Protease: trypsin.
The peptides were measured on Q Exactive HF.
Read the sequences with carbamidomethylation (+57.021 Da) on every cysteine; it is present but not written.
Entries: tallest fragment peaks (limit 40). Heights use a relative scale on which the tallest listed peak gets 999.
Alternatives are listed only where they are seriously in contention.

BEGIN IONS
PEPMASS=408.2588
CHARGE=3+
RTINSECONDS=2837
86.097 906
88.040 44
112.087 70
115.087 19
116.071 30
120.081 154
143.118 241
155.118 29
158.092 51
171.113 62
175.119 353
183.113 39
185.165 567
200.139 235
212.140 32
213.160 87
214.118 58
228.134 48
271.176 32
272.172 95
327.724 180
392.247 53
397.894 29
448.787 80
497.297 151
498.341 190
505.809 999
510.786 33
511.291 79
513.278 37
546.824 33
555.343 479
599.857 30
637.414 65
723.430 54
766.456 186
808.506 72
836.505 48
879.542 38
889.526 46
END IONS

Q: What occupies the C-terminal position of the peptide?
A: The residue is arginine (R).

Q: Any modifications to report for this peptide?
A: No modification to report.

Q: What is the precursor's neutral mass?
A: The expression (m/z − 1.00728) × 3 evaluates to 1221.755 Da.

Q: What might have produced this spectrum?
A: {"LVNIERPILR": 0.99}

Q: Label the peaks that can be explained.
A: 86.097 immonium L/I, 112.087 immonium R-NH3, 158.092 y1-NH3, 175.119 y1, 185.165 a2, 200.139 internal-NI-CO, 213.160 b2, 214.118 internal-VN, 228.134 internal-NI, 271.176 y2-NH3, 327.724 y5^2+, 392.247 y6^2+, 448.787 y7^2+, 497.297 y8-NH3^2+, 498.341 y4, 505.809 y8^2+, 513.278 internal-NIER, 546.824 y9-NH3^2+, 555.343 y9^2+, 637.414 y5-NH3, 766.456 y6-NH3, 879.542 y7-NH3

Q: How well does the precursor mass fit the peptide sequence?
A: The m/z should be 408.2592 in theory, so the error is -1.0 ppm.